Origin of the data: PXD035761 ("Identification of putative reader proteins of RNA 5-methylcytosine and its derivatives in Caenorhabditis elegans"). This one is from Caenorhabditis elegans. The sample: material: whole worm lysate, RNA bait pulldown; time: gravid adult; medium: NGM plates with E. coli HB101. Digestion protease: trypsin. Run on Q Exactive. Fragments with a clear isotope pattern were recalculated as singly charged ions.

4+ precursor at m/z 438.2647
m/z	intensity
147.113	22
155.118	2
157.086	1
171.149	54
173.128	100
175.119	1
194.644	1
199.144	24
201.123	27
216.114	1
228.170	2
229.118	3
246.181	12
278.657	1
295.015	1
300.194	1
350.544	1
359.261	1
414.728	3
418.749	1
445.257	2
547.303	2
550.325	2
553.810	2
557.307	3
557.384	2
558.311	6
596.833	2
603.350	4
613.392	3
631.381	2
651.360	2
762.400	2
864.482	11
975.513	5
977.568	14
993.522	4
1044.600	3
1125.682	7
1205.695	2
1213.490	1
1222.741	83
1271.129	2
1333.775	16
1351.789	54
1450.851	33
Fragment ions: y1 = 147.113; y2 = 246.181; y3 = 359.261; y10 = 1125.682; y11 = 1222.741; y12 = 1351.789; y13 = 1450.851; y15(3+) = 550.325; b2 = 201.123; b3 = 300.194; b7 = 762.400; y2-H2O = 228.170; y11-NH3 = 1205.695; y11-NH3(2+) = 603.350; y12-H2O = 1333.775; a2 = 173.128; internal VV-CO = 171.149; internal VV = 199.144; internal VE = 229.118
Leading candidate: TVVVEPHRLGGVFIVK
Chance of being right: 99%
Runners-up: none
Elemental formula: C82H136N22O20
Mass error: -0.2 ppm
Share of listed intensity explained: 84%
Bond coverage: 10 of 15
Organism: Caenorhabditis elegans
Neutral mass: 1749.030 Da